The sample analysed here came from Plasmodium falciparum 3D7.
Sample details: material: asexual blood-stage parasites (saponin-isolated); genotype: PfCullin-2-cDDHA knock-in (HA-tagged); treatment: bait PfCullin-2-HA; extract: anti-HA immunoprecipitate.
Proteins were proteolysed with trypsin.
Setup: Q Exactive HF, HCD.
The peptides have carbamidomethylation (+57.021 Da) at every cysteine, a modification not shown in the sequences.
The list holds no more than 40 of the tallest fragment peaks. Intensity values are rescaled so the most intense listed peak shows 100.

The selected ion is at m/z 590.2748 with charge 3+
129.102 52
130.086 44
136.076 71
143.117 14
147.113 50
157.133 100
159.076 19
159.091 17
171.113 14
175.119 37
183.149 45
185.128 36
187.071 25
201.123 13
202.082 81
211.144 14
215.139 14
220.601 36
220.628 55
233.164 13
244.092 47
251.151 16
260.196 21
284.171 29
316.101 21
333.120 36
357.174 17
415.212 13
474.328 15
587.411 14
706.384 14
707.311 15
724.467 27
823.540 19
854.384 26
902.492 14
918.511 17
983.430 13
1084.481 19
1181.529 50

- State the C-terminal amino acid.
  Lysine, symbol K.

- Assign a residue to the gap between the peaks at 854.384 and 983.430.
  The spacing of 129.046 matches glutamate (E), whose residue mass is 129.043.

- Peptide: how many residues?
  15 residues in total.

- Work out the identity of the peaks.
  147.113: y_1; 284.171: y_2; 415.212: y_3; 707.311: y_5; 854.384: y_6; 983.430: y_7; 1084.481: y_8; 1181.529: y_9; 185.128: b_2; 129.102: y_1-H2O; 130.086: y_1-NH3; 157.133: a_2; 333.120: int(SNM); 136.076: imm. Y

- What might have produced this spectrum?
  ALSNMAPTEFYEMHK (confidence 0.99)

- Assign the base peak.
  m/z 157.133 = a_2; the first 2 residues (AL), charge 1+, minus CO.

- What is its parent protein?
  Rhoptry neck protein 3 (PF3D7_1252100, Q8I4R5), residues 837 to 851.

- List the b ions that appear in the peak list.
  b2.